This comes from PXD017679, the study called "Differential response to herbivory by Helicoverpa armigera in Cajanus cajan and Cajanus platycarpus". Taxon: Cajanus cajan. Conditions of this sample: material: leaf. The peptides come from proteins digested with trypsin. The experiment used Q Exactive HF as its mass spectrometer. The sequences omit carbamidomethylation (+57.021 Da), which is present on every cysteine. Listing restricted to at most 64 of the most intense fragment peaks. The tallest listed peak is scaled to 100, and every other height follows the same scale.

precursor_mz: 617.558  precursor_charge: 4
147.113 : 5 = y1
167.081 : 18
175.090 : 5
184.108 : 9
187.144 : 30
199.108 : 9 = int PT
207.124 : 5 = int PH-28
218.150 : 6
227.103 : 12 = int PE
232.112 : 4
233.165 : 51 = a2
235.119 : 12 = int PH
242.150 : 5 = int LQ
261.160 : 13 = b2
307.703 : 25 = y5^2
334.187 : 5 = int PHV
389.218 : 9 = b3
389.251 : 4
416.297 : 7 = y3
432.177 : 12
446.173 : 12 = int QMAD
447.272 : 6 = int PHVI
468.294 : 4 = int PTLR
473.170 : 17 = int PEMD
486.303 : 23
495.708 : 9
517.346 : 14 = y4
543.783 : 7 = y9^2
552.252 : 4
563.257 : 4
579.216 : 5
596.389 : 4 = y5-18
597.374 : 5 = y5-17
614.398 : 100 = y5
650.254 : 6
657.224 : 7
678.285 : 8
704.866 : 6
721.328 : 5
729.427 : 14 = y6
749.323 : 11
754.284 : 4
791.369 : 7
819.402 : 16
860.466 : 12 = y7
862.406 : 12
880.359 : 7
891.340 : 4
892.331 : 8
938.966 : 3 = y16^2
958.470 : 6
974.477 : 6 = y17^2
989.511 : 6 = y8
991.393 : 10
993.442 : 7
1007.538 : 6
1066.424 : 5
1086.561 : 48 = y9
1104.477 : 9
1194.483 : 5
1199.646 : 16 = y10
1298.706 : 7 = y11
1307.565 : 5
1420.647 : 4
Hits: {"FLQMADDNPHVIPEMDPTLRK": "almost certain, 99%"}
Modified residues: none
Calculated mass: 2466.2036 Da
Share of listed intensity explained: 60%
Bond coverage: 14 of 20
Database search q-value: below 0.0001
Protein match: 2-oxoglutarate dehydrogenase, mitochondrial (KK1_027441, A0A151S7H9)
Stretches of unproven order: F1-L2, D6-H10, L19-R20